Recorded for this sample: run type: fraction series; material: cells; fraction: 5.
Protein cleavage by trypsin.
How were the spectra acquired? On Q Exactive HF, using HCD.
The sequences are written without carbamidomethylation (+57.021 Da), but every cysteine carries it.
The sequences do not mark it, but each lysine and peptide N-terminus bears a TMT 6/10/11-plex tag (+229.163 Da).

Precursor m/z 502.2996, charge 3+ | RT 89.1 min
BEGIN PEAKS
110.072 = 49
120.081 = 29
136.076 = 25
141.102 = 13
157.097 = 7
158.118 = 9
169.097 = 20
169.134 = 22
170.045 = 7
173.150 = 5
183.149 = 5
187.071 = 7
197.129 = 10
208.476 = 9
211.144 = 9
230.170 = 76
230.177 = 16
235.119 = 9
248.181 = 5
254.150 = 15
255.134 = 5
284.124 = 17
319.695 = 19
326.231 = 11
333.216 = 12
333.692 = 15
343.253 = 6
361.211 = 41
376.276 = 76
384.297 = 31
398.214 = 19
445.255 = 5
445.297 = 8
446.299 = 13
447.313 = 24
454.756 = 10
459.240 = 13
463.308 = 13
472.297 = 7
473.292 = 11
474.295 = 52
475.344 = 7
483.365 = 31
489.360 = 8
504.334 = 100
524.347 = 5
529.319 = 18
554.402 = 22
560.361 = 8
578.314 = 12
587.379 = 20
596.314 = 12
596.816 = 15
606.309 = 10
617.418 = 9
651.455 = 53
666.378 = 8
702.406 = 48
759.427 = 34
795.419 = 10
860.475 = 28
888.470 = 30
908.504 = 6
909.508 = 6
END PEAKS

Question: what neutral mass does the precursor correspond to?
The neutral mass is 1503.877 Da, from (m/z − 1.00728) × 3.

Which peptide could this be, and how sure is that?
MLLDGEIGAK
Certainty: confident

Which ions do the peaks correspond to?
- 230.170: tag ion
- 333.216: a1
- 361.211: b1
- 376.276: y1
- 446.299: a2
- 447.313: y2
- 474.295: b2
- 504.334: y3
- 587.379: b3
- 617.418: y4
- 702.406: b4
- 759.427: b5
- 860.475: a6
- 888.470: b6

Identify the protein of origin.
Alpha-aminoadipic semialdehyde synthase, mitochondrial (AASS, Q9UDR5), residues 884 to 893.

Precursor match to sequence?
The calculated m/z equals 502.2985; accordingly, the error equals +2.2 ppm.

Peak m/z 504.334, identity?
For m/z 504.334, the assignment is y3: the last 3 residues (GAK), charge 1+.

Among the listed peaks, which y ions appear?
y1, y2, y3 and y4.